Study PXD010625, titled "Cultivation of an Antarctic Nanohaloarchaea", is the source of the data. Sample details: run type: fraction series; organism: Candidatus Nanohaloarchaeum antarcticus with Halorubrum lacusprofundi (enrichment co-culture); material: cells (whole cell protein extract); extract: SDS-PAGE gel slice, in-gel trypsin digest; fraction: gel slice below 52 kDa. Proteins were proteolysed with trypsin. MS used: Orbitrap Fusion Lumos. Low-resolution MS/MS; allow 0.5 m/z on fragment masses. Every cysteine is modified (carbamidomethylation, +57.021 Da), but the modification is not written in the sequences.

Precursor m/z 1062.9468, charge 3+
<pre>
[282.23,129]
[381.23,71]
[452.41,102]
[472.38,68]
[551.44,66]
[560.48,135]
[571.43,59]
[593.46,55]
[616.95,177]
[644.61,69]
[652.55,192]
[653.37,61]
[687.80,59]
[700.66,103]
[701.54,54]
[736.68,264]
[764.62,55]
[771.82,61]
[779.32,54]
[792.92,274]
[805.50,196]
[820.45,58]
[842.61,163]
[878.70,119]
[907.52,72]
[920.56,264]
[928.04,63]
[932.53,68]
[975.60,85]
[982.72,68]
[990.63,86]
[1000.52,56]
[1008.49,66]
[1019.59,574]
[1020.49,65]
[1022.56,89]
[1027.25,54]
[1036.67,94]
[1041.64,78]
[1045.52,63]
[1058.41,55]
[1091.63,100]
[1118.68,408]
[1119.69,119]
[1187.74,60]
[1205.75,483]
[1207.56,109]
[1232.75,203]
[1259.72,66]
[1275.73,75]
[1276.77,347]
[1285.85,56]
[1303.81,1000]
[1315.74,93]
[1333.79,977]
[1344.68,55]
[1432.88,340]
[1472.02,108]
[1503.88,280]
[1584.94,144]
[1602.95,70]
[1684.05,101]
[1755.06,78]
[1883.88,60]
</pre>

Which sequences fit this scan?
- VIAGDRPPIAEIAPALVAVGASVVDAYVLALR [confident, 99%]

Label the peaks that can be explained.
472.38: y4, 560.48: b11++, 571.43: y5, 616.95: b12++, 652.55: b13++, 736.68: b15++, 792.92: b16++ or y16-H2O++, 805.50: y7, 842.61: b17++, 920.56: y8, 928.04: b19++, 982.72: b21-H2O++, 990.63: b10, 1019.59: y9, 1020.49: y9 isotope, 1091.63: a11, 1118.68: y10, 1187.74: y11-H2O, 1205.75: y11, 1232.75: b12, 1259.72: y12-NH3, 1275.73: a13, 1276.77: y12, 1285.85: b13-H2O, 1303.81: b13, 1315.74: y13-H2O, 1333.79: y13, 1432.88: y14, 1472.02: b15, 1503.88: y15, 1584.94: b16, 1602.95: y16, 1684.05: b17, 1755.06: b18

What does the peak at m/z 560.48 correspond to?
What appears at m/z 560.48 is b11++, namely the first 11 residues (VIAGDRPPIAE), charge 2+.